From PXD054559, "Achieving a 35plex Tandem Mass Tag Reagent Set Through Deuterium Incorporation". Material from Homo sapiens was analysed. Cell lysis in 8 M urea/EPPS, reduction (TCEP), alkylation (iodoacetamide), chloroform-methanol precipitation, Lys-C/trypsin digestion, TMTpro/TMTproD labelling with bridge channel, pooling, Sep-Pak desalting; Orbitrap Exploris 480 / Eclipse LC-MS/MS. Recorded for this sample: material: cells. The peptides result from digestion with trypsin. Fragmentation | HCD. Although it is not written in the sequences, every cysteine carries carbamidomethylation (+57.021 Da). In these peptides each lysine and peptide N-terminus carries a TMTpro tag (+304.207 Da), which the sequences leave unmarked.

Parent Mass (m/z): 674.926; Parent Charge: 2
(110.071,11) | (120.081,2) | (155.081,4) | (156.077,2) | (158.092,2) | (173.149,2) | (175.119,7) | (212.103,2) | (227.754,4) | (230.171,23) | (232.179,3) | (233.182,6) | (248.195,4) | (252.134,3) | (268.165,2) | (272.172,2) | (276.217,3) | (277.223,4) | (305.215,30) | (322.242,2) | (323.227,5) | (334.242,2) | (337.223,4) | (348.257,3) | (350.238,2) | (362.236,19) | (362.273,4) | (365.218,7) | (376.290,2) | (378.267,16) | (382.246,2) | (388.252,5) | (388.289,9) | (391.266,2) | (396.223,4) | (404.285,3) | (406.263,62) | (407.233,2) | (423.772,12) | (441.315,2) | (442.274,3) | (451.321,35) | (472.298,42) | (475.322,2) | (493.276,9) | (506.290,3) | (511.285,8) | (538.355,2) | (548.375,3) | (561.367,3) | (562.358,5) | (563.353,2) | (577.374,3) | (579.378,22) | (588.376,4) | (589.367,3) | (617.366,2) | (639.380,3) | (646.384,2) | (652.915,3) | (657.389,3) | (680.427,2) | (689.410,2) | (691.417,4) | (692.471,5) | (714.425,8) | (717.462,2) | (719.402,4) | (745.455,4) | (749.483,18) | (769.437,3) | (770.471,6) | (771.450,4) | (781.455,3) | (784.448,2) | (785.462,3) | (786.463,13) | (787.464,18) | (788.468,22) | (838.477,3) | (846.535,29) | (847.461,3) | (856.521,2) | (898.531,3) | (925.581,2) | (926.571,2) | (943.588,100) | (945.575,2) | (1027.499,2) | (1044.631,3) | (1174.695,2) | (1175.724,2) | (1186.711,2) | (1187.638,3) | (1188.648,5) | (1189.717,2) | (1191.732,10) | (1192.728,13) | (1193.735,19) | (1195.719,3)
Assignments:
int PG 155.08
int PPG 252.13
int PGI 268.17
whole tag 305.22
int PPGI 365.22
a1 378.27
int PGIQ 396.22
b1 406.26
y5^2+ 423.77
y1 451.32
y6^2+ 472.30
a2 475.32
int PPGIQ 493.28
y2-18 561.37
y2 579.38
b4-18 639.38
b4 657.39
y4 749.48
b5 770.47
y5 846.54
b6 898.53
y6-17 926.57
y6 943.59
What it could be:
1. TPPGIQK, probability 98%
Molecular formula: C49[13C]14H107N11[15N]4O16; Calculated monoisotopic mass: 1347.8371 Da; Matched intensity: 53%; Bond coverage: 6 of 6; Organism: Homo sapiens; Neutral mass: 1347.837 Da